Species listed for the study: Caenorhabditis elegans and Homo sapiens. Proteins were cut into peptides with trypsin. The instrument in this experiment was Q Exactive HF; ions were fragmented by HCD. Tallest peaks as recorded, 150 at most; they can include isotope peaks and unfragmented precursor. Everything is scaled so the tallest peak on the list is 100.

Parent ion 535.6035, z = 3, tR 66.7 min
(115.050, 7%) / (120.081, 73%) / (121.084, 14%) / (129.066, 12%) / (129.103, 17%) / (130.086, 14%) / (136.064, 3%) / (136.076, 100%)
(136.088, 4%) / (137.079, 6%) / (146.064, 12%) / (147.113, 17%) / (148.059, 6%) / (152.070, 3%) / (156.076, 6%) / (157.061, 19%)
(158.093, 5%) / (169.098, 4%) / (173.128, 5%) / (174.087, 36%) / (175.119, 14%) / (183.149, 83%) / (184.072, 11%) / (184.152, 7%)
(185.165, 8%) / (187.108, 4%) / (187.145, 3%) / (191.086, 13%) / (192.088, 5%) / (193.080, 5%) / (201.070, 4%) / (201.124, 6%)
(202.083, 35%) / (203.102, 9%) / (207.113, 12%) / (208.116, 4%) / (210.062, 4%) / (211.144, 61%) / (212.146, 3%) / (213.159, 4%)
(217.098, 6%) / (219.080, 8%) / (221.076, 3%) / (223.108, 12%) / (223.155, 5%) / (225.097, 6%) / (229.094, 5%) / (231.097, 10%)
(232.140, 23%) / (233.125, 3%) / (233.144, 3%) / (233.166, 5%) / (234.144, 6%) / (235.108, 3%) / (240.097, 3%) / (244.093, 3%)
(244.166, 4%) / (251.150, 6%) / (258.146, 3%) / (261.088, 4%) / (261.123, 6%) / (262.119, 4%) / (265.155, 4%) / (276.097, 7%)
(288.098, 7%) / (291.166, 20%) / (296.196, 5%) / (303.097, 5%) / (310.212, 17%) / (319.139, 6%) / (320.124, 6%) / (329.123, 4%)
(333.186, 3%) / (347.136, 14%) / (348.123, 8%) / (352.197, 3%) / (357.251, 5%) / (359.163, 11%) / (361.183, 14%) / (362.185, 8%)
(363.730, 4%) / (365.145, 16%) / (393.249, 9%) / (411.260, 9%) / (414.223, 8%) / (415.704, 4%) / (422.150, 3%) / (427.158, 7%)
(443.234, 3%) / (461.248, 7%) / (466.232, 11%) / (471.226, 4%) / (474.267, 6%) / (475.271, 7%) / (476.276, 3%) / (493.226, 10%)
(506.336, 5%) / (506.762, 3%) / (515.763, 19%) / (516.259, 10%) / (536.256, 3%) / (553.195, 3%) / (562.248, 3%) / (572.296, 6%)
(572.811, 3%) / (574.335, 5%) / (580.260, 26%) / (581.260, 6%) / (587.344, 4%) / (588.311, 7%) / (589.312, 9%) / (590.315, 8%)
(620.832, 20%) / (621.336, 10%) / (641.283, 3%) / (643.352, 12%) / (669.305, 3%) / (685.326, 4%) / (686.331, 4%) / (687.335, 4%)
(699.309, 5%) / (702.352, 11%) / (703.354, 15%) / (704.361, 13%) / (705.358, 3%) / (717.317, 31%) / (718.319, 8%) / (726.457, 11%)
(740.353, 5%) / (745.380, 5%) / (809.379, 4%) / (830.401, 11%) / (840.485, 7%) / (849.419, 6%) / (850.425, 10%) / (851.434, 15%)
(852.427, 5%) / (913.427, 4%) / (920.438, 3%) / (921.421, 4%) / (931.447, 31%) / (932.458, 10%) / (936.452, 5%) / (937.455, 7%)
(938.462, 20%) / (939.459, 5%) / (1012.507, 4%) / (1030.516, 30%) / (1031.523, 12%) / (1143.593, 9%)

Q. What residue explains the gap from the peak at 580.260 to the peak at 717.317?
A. Taking the difference yields 137.057, in agreement with histidine (H), residue mass 137.059.

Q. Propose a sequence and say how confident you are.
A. {"NSYPIVTLHSSDGSK": "99%"}

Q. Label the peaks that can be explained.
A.
147.113  y1 +K
234.144  y2 +S
291.166  y3 +G
493.226  y5 +SD
580.260  y6 +S
717.317  y7 +H
359.163  y7++
830.401  y8 +L
415.704  y8++
931.447  y9 +T
466.232  y9++
1030.516  y10 +V
515.763  y10++
1143.593  y11 +I
620.832  y12++ +P
414.223  y12+++
202.083  b2 +NS
365.145  b3 +Y
686.331  b13++
129.103  y1-H2O
130.086  y1-NH3
562.248  y6-H2O
699.309  y7-H2O
1012.507  y10-H2O
506.762  y10-H2O++
184.072  b2-H2O
347.136  b3-H2O
348.123  b3-NH3
174.087  a2
173.128  internal VT-CO
183.149  internal PI-CO
185.165  internal IV-CO
201.124  internal VT
211.144  internal PI
213.159  internal IV
223.155  internal LH-CO
225.097  internal HS
251.150  internal LH
261.123  internal YP
310.212  internal PIV
352.197  internal TLH
411.260  internal PIVT
427.158  internal HSSD
136.076  imm Y
137.079  imm Y M+1
184.152  internal PI-CO M+1
212.146  internal PI M+1
581.260  y6 M+1
621.336  y12++ M+1
718.319  y7 M+1
932.458  y9 M+1
1031.523  y10 M+1